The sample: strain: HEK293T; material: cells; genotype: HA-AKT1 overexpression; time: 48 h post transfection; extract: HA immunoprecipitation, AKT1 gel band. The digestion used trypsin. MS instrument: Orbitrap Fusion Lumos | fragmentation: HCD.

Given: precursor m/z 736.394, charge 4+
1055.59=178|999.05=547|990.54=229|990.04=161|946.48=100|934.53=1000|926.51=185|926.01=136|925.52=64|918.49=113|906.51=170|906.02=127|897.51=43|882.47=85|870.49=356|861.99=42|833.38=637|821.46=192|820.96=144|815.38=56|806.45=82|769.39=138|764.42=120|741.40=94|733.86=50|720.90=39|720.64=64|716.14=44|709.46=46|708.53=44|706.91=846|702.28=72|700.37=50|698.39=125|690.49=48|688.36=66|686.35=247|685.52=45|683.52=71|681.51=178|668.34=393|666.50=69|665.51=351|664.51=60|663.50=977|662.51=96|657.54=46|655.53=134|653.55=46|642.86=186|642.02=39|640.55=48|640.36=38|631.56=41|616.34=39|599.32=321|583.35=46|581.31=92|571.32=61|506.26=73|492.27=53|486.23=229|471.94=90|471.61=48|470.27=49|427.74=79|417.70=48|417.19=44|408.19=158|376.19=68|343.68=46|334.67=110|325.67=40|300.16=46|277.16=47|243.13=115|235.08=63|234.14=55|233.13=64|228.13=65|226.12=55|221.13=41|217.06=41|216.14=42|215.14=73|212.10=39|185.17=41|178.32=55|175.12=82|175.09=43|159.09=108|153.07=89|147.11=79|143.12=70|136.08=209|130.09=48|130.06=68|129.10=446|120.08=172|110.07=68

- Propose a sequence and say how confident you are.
  ERAEISM(+15.99)LEGAVLDIRYGVSRIAYSK
Reliability: 99%

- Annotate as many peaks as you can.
  934.53: y17^2; 706.91: y12^2; 833.38: b7; 999.05: y18^2; 129.10: y1-18; 668.34: b6-18; 870.49: y15^2; 599.32: b5; 686.35: b6; 486.23: b4; 990.54: y18-17^2; 136.08: Y immonium; 821.46: y14^2 iso1; 926.51: y17-17^2 iso1; 1055.59: y19^2; 906.51: y8-17; 990.04: y18-18^2; 408.19: b7-18^2; 820.96: y14^2; 769.39: b7-64; 926.01: y17-17^2; 906.02: y16^2; 698.39: y12-17^2; 764.42: y13^2; 243.13: EI internal; 334.67: b6-18^2; 946.48: b8; 581.31: b5-18; 882.47: b8-64; 806.45: y7-18; 147.11: y1; 215.14: EI-28 internal; 228.13: GAV internal; 925.52: y17-18^2; 235.08: SM(+15.99) internal; 571.32: a5; 815.38: b7-18; 234.14: y2; 470.27: RAEI internal; 471.61: y12^3; 130.09: y1-17; 300.16: b5^2; 343.68: b6^2; 417.19: b7^2; 897.51: y16-17^2; 861.99: y15-17^2; 216.14: y2-18

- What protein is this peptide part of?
  Glutathione S-transferase class-mu 26 kDa isozyme (P08515, Schistosoma japonicum), residues 88 to 113.

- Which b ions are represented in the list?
  b4, b5, b6, b7 and b8.

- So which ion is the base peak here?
  Assignment for m/z 934.53: y17^2, i.e. the last 17 residues (GAVLDIRYGVSRIAYSK), charge 2+.

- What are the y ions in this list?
  y1, y2, y12, y13, y14, y15, y16, y17, y18 and y19.